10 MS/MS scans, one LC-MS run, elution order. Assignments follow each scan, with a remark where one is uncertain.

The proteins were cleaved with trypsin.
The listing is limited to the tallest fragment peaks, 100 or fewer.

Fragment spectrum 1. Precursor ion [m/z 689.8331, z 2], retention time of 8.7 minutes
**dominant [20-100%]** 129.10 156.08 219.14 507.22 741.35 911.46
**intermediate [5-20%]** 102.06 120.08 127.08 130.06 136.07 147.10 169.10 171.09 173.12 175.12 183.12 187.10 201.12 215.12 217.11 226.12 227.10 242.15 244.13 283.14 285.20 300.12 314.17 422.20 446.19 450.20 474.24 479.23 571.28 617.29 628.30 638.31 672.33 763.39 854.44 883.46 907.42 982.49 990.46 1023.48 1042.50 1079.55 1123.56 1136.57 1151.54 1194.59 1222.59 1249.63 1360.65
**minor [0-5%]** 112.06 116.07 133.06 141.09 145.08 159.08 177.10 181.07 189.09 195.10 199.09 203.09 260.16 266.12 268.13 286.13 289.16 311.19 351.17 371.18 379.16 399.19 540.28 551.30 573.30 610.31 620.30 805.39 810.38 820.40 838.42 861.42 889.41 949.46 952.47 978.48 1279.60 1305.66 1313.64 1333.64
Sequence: IAGDRYEFAQAH picked at isotope +1 (tentative, 40%) / other (tentative, 60%)
Annotation: Imm-E = 102.06, y(1) = 156.08, b(3) = 242.15, b(7) = 805.39, b(8) = 952.47, b(9) = 1023.48, a(10) = 1123.56, b(10) = 1151.54, a(11) = 1194.59, b(11) = 1222.59

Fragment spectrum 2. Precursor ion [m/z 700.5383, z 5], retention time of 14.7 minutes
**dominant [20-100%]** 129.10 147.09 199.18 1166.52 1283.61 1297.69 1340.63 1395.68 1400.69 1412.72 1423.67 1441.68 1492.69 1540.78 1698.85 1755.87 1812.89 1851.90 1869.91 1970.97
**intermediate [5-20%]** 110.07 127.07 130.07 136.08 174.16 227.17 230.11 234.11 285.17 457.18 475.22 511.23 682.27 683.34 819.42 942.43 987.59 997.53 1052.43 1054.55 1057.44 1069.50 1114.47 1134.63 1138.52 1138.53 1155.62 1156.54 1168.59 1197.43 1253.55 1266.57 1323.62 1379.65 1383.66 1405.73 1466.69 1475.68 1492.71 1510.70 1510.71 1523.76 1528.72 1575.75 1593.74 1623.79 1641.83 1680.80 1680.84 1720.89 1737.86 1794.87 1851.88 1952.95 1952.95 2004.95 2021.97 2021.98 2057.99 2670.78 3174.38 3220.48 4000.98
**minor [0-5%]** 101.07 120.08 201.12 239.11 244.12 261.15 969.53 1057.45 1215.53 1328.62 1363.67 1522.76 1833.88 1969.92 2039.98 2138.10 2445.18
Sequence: LITHIHD(-h2o)GQGNDGTSTGGGGTQDYFQRPTSGTLK (speculative, 20%) / LIT(-h2o)HIHDGQGNDGTSTGGGGTQDYFQRPTSGTLK (speculative, 15%) / other (fair, 65%)
The fragments leave the site open.
Annotation under the best match: Imm-H = 110.07, Imm-Y = 136.08, int. TH = 239.11, int. QR = 285.17, a(9) = 969.53, b(9) = 997.53, b(10) = 1054.55, y(10) = 1134.63, b(11) = 1168.59, b(12) = 1283.61, y(11) = 1297.69, b(13)-NH3 = 1323.62, b(13) = 1340.63, y(12) = 1412.72, b(14)-H2O = 1423.67, b(14) = 1441.68, b(15)-H2O = 1510.70, y(13)-H2O = 1522.76, y(13)-NH3 = 1523.76, b(15) = 1528.72, y(13) = 1540.78, y(14) = 1641.83, y(15)-H2O = 1680.84, y(15) = 1698.85, y(16)-H2O = 1737.86, y(16) = 1755.87, y(17)-H2O = 1794.87, y(17) = 1812.89, y(18)-H2O = 1851.90, y(18) = 1869.91, y(19)-H2O = 1952.95, y(19) = 1970.97, y(20)-H2O = 2039.98, y(20) = 2057.99

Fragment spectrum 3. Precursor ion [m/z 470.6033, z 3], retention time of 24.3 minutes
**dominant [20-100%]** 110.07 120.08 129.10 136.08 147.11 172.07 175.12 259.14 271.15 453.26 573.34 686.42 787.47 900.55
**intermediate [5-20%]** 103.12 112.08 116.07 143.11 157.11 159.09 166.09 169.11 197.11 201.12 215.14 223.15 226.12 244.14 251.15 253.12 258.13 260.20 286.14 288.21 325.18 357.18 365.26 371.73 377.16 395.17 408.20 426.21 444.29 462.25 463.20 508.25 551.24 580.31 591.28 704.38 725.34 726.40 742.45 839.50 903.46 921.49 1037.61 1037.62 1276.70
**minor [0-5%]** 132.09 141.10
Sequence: YTKDITIRLER picked at isotope +2 (firm, 98%)
Modifications: none; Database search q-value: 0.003; Order not shown by the fragments: Y1-K3, R8-E10
Annotation: Imm-Y = 136.08, y(1) = 175.12, b(3)^2 = 197.11, y(4) = 573.34, y(5) = 686.42, y(6) = 787.47, y(7) = 900.55

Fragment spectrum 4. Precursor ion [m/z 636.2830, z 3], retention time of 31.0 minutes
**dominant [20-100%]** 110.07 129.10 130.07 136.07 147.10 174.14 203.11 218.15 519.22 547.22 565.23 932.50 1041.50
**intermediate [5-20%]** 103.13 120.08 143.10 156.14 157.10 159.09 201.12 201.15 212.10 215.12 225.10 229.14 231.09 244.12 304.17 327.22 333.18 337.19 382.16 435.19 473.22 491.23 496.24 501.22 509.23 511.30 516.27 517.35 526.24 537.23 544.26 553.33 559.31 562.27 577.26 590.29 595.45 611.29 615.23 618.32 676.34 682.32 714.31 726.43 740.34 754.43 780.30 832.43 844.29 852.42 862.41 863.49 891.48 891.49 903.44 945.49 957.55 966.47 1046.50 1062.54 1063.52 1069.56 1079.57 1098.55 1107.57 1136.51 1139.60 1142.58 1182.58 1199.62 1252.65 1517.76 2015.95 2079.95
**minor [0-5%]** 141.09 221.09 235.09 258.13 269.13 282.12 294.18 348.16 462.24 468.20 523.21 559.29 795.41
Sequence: SHGWM(ox)NDPNGLWYDAK (good, 90%)
Modifications: oxidation on M5; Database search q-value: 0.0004; Order not shown by the fragments: S1-H2, N6-D7, A15-K16
Annotation: Imm-H = 110.07, Imm-Y = 136.07, Imm-W = 159.09, y(2)-NH3 = 201.12, y(2) = 218.15, b(2) = 225.10, b(3) = 282.12, y(3) = 333.18, b(4) = 468.20, y(4) = 496.24, b(5) = 615.23, y(5) = 682.32, b(7)-CH4SO = 780.30, y(6) = 795.41, b(7) = 844.29, y(7) = 852.42, y(8) = 966.47, y(9)-NH3 = 1046.50, y(9) = 1063.52

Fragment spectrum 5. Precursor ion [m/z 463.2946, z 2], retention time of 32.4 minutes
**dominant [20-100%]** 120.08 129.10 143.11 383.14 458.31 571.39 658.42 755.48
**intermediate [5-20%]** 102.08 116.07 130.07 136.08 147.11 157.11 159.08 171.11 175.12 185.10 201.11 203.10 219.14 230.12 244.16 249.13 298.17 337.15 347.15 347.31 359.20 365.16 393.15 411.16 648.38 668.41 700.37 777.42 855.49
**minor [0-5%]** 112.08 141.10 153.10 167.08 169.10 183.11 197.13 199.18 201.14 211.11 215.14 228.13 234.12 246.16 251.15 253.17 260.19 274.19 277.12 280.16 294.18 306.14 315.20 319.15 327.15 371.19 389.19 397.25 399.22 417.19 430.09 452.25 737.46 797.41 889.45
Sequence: AVPSLVLAR (firm, 99%)
Modifications: none; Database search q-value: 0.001; Order not shown by the fragments: A1-V2, V6-L7
Annotation: b(2)-H2O = 153.10, y(1)-H2O = 157.11, b(2) = 171.11, y(1) = 175.12, y(2) = 246.16, int. PSL-H2O = 280.16, int. PSL = 298.17, y(4) = 458.31, y(5) = 571.39, y(6) = 658.42, y(7) = 755.48

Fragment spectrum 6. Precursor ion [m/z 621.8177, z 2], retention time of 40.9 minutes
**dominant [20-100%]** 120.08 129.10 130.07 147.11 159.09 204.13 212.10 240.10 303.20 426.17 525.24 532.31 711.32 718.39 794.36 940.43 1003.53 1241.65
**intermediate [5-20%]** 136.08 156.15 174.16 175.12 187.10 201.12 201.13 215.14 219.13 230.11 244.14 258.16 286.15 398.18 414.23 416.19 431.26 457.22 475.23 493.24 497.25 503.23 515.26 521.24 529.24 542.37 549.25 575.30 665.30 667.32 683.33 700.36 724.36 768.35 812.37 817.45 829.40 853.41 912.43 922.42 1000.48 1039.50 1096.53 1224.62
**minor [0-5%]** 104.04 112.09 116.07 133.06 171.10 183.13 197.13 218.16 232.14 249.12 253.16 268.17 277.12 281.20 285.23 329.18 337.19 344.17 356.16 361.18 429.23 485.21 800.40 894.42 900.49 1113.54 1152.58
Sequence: QE(-h2o)WVWTQVGK (good, 90%)
Modifications: dehydration on E2; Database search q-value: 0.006; Order not shown by the fragments: Q1-E2
Annotation: y(1) = 147.11, Imm-W = 159.09, y(2) = 204.13, a(2) = 212.10, int. TQ = 230.11, b(2) = 240.10, int. WV-CO = 258.16, int. WV = 286.15, y(3) = 303.20, int. TQV = 329.18, a(3) = 398.18, y(4)-NH3 = 414.23, int. WTQ = 416.19, b(3) = 426.17, y(4) = 431.26, a(4) = 497.25, int. VWTQ = 515.26, b(4) = 525.24, y(5) = 532.31, a(5) = 683.33, b(5) = 711.32, y(6) = 718.39, b(6)-H2O = 794.36, b(6) = 812.37, y(7) = 817.45, a(7) = 912.43, b(7)-H2O = 922.42, b(7) = 940.43, y(8) = 1003.53, b(8) = 1039.50, b(9) = 1096.53

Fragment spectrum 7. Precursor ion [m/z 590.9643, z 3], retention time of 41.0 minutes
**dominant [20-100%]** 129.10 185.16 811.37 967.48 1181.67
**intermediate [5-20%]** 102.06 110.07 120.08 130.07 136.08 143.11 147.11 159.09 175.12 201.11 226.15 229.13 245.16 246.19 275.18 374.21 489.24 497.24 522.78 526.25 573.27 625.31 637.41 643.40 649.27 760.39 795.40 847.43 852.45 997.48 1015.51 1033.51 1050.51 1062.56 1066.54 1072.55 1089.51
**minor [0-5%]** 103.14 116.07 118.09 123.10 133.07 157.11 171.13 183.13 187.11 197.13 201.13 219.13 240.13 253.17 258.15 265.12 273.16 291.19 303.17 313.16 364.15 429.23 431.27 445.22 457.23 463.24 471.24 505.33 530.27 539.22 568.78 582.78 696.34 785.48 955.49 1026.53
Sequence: (+26)-VFSHQADLSGITDQAR (good, 85%) / other (speculative, 15%)
Modifications: an acetaldehyde adduct on the N-terminus; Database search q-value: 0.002; Order not shown by the fragments: V1-F2, S3-H4, G10-T12, Q14-A15
Annotation: Imm-H = 110.07, Imm-F = 120.08, y(1) = 175.12, y(2)-NH3 = 229.13, int. LSG-H2O = 240.13, a(2) = 245.16, int. LSG = 258.15, b(2) = 273.16, b(5)^2 = 313.16, y(3) = 374.21, y(4)-H2O = 471.24, y(4) = 489.24, b(4) = 497.24, b(10)-NH3^2 = 526.25, y(5)-NH3 = 573.27, b(11)-NH3^2 = 582.78, b(5) = 625.31, b(6) = 696.34, y(7) = 760.39, b(7) = 811.37, y(8) = 847.43, b(10)-H2O = 1050.51

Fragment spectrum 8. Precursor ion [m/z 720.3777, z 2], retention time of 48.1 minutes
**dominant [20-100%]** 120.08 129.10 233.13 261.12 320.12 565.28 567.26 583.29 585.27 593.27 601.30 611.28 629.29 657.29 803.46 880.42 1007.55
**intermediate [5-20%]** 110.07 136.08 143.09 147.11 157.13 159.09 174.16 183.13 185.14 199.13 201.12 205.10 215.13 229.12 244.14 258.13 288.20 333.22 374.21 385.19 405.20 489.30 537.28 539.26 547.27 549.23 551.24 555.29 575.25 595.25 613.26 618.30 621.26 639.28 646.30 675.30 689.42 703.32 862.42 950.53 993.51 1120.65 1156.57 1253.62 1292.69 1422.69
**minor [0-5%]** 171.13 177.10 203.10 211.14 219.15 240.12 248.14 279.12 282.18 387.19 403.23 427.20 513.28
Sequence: FGDLGFNSLK(fo)SVK (good, 90%)
Modifications: formylation on K10; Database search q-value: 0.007; Order not shown by the fragments: S8-L9, S11-K13
Annotation: Imm-F = 120.08, a(2) = 177.10, b(2) = 205.10, b(3) = 320.12, y(3) = 333.22, y(4) = 489.30, y(6) = 689.42, y(7) = 803.46, y(8) = 950.53, y(9) = 1007.55, y(10) = 1120.65, y(12) = 1292.69

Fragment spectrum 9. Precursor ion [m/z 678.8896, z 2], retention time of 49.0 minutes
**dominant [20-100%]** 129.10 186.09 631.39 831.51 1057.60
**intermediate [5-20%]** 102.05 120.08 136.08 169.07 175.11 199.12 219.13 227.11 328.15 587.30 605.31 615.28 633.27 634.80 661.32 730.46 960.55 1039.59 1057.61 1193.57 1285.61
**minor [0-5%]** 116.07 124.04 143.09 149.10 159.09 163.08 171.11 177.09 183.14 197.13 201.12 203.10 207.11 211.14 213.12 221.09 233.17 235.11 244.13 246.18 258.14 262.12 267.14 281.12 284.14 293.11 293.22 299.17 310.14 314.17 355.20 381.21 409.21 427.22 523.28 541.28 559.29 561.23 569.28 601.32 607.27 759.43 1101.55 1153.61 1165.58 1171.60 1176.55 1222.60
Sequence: ANIPETVPIFVR picked at isotope +1 (firm, 99%)
Modifications: none; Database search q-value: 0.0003; Order not shown by the fragments: A1-N2, P8-R12
Annotation: Imm-F = 120.08, b(2) = 186.09, int. VP = 197.13, int. TV = 201.12, int. IP = 211.14, b(3) = 299.17, int. PET-H2O = 310.14, int. PET = 328.15, int. PETV = 427.22, y(5) = 631.39, y(6) = 730.46, y(7) = 831.51, y(8) = 960.55, y(9)-H2O = 1039.59, y(9) = 1057.60

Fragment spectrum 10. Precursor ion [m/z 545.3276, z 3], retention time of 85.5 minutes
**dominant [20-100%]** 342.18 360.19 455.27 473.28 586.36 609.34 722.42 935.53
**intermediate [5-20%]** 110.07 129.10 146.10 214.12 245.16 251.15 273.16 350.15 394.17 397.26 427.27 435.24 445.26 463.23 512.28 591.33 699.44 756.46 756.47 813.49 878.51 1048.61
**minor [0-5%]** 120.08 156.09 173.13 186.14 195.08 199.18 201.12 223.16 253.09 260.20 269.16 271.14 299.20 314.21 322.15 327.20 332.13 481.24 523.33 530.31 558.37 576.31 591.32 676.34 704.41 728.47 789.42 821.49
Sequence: (+26)-VFSILLGGVIPDHLK (good, 90%)
Modifications: an acetaldehyde adduct on the N-terminus; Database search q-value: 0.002; Order not shown by the fragments: V1-F2, L14-K15
Annotation: Imm-H = 110.07, Imm-F = 120.08, y(1)-H2O = 129.10, int. SI-CO = 173.13, int. SI = 201.12, int. GGV = 214.12, int. HL-CO = 223.16, a(2) = 245.16, int. HL = 251.15, y(2) = 260.20, b(2) = 273.16, int. SIL = 314.21, b(3)-H2O = 342.18, b(3) = 360.19, y(3) = 397.26, b(4)-H2O = 455.27, int. IPDH = 463.23, b(4) = 473.28, y(4) = 512.28, a(5) = 558.37, b(5) = 586.36, y(5)-H2O = 591.33, y(5) = 609.34, b(6) = 699.44, y(6)-H2O = 704.41, y(6) = 722.42, a(7) = 728.47, b(7) = 756.47, b(8) = 813.49, y(7) = 821.49, y(8) = 878.51, y(9) = 935.53, y(10) = 1048.61